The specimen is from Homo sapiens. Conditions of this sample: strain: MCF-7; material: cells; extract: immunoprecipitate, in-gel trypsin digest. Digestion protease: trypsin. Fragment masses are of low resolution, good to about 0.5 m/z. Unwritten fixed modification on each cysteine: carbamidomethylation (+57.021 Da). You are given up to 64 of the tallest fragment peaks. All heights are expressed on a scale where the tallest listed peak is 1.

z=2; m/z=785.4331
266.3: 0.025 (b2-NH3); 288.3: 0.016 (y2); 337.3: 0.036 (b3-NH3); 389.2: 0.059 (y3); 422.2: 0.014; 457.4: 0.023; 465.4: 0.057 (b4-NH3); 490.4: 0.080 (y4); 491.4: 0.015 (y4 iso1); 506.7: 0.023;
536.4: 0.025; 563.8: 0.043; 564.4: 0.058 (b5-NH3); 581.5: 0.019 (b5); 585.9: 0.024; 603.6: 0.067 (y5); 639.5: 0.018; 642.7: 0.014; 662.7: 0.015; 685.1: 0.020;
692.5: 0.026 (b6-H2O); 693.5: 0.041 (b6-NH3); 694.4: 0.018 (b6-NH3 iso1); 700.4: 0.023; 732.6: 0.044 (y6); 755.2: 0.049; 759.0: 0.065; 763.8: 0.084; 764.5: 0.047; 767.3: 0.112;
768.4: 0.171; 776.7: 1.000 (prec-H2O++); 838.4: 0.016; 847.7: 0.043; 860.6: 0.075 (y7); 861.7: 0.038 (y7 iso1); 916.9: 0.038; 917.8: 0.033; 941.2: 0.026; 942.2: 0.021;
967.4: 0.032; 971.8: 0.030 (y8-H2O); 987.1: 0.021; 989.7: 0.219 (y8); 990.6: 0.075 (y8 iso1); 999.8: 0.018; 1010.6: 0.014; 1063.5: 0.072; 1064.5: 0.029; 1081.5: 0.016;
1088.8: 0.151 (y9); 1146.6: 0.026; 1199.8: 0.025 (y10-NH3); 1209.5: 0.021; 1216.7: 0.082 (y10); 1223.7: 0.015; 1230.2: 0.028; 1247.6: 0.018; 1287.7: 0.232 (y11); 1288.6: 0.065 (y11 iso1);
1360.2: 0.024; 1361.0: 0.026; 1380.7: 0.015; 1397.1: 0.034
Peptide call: (+26.02)-QKAQVEQELTTLR (60%); alternatively something unlisted (40%)
Precursor neutral mass: 1568.852 Da